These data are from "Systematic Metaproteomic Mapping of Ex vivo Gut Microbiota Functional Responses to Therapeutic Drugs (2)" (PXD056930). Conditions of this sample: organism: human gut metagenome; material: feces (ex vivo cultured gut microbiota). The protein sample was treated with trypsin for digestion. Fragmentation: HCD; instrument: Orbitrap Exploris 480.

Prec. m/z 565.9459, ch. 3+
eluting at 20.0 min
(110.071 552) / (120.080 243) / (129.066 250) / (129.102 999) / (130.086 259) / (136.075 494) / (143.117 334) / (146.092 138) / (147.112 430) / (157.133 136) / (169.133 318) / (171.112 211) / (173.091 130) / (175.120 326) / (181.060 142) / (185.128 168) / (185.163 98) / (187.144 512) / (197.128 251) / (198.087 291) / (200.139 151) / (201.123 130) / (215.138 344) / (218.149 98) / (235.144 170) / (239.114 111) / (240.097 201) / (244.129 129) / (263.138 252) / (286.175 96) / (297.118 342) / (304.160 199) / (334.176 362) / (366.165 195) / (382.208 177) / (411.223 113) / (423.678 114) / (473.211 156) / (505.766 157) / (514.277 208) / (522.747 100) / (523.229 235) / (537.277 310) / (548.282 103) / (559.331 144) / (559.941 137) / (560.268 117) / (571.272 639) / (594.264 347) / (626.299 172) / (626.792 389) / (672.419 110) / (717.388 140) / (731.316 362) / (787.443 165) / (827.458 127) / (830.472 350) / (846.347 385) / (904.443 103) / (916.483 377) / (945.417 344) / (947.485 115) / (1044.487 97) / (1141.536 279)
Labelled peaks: 110.071: imm(H), 175.120: y1, 239.114: b2-H2O, 240.097: b2-NH3, 297.118: b3-NH3, 366.165: y6++, 411.223: PVVD internal, 423.678: y7++, 473.211: y8++, 522.747: y9++, 523.229: y4, 537.277: b5-H2O, 548.282: PVVDH internal, 559.941: p-H2O+++, 560.268: p-NH3+++, 571.272: y10++, 594.264: y5, 626.299: y11-H2O++, 626.792: y11-NH3++, 731.316: y6, 846.347: y7, 945.417: y8, 947.485: b9-H2O, 1044.487: y9, 1141.536: y10
Candidate: QQGLQPVVDHATC(+57.02)SR, probability 0.99
Chemical formula: C69H114N24O24S; Calculated monoisotopic mass: 1694.8159 Da; Matched intensity: 40%; Cleavages seen: 8 of 14; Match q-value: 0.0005; Measured neutral mass: 1694.816 Da